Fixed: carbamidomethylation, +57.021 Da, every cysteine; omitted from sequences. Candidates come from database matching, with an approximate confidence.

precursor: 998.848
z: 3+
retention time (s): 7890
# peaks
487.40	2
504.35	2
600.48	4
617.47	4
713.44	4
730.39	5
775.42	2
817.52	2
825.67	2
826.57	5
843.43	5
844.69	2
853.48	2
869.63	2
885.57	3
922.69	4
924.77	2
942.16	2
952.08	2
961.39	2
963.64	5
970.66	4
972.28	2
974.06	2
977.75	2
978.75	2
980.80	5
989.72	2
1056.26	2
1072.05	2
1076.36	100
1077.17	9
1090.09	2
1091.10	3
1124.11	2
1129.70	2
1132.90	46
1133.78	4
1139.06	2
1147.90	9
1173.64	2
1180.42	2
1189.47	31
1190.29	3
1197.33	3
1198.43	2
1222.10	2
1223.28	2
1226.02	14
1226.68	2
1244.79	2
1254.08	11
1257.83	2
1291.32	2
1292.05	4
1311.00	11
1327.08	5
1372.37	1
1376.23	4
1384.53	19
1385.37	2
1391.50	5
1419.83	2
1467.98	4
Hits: {"IIFNEIIPDSFAYINEPTQEN[Deamidated]LERK": "45%", "IIFNEIIPDSFAYINEPTQ[Deamidated]ENLERK": "20%", "IIFNEIIPDSFAYIN[Deamidated]EPTQENLERK": "20%"}
These differ only in where the modification sits.
Neutral mass: 2993.522 Da
Labelled peaks for the first candidate: b5 617.47; b6-NH3 713.44; b6 730.39; b7-NH3 826.57; b7 843.43; y16 2+ 970.66; y18 2+ 1076.36; y19 2+ 1132.90; y20 2+ 1189.47; b21 2+ 1226.02; y10-H2O 1226.68; y21 2+ 1254.08; y22 2+ 1311.00; y23 2+ 1384.53

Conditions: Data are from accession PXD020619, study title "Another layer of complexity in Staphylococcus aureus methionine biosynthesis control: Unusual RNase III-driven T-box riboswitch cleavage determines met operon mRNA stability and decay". Origin (species): Staphylococcus aureus subsp. aureus str. Newman. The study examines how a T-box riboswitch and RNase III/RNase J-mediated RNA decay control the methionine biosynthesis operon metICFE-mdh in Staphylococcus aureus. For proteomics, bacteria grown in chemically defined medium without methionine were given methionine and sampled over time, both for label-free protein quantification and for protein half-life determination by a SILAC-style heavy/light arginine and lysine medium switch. Sample details: strain: Newman; material: cells; medium: chemically defined medium without methionine; treatment: methionine addition after methionine deprivation; dose: 10 mM methionine; time: 240 min after methionine addition; method: Orbitrap Elite, label-free. The protease used was trypsin. Fragment ions were generated by CID. Fragment m/z values are accurate only to about 0.5.